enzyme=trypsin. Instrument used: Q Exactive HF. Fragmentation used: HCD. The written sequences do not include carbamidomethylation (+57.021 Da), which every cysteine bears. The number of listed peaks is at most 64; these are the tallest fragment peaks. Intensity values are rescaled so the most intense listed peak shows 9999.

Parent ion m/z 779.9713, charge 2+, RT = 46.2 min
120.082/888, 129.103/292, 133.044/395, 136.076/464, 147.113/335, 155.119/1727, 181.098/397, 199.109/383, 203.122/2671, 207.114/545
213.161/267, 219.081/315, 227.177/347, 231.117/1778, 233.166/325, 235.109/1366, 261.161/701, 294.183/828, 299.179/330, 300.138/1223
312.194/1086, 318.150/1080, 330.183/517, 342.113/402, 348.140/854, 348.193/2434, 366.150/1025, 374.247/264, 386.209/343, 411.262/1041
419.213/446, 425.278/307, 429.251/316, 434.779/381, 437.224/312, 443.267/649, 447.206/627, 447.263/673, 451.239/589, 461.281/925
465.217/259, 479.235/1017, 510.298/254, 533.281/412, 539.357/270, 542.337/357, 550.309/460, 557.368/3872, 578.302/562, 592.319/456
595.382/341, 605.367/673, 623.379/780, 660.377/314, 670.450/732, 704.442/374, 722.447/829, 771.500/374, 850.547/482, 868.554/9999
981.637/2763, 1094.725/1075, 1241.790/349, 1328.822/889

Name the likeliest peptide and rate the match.
VMSFLLPTLPTLVK (prob. 0.99)

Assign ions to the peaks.
y1 147.113
y5 557.368
y6 670.450
y7 771.500
y8 868.554
y8++ 434.779
y9 981.637
y10 1094.725
y11 1241.790
y12 1328.822
b2 231.117
b3 318.150
b4 465.217
b5 578.302
y1-H2O 129.103
y5-H2O 539.357
y8-H2O 850.547
b3-H2O 300.138
b4-H2O 447.206
a2 203.122
a4 437.224
a5 550.309
int. PT-H2O 181.098
int. PT 199.109
int. SF-CO 207.114
int. LV 213.161
int. MS 219.081
int. LL 227.177
int. FL-CO 233.166
int. SF 235.109
int. FL 261.161
int. LPT-H2O 294.183
int. LPT 312.194
int. SFL-H2O 330.183
int. MSF-H2O 348.140
int. SFL 348.193
int. MSF 366.150
int. FLL 374.247
int. PTLV 411.262
int. LLPT 425.278
int. SFLL 461.281
int. MSFL 479.235
int. PTLPTL 623.379
immonium F 120.082